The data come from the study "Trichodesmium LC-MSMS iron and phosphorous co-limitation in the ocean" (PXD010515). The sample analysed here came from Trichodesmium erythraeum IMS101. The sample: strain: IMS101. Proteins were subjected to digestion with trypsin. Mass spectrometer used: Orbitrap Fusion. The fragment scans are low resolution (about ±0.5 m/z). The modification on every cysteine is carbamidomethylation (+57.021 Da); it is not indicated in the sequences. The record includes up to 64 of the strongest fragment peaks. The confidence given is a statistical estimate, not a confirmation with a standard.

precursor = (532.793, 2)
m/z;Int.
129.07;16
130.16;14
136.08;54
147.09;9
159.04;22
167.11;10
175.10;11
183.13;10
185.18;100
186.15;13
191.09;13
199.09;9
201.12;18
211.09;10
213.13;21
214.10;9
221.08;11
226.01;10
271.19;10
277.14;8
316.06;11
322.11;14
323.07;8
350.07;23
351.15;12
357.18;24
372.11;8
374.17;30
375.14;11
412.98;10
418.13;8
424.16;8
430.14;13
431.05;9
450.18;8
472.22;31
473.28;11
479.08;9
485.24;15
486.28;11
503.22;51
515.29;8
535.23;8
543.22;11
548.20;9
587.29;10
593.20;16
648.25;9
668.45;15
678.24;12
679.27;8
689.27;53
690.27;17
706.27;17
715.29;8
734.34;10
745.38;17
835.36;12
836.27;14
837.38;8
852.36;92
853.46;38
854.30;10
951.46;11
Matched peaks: 147.09 y1 | 374.17 y3 | 503.22 y4 | 689.27 y5 | 852.36 y6 | 951.46 y7 | 213.13 b2 | 129.07 y1-H2O | 357.18 y3-NH3 | 485.24 y4-H2O | 835.36 y6-NH3 | 185.18 a2 | 136.08 immonium Y | 159.04 immonium W | 690.27 y5 isotope | 853.46 y6 isotope
Leading candidate: LVYWENLK
Confidence: 99%
Modified residues: none | Chemical formula: C52H77N11O13 | Source protein: 4-hydroxythreonine-4-phosphate dehydrogenase (pdxA, Q10ZN5) | Residues: 66-73 | Organism: Trichodesmium erythraeum | Observed mass: 1063.571 Da | Stretches of unproven order: N6-L7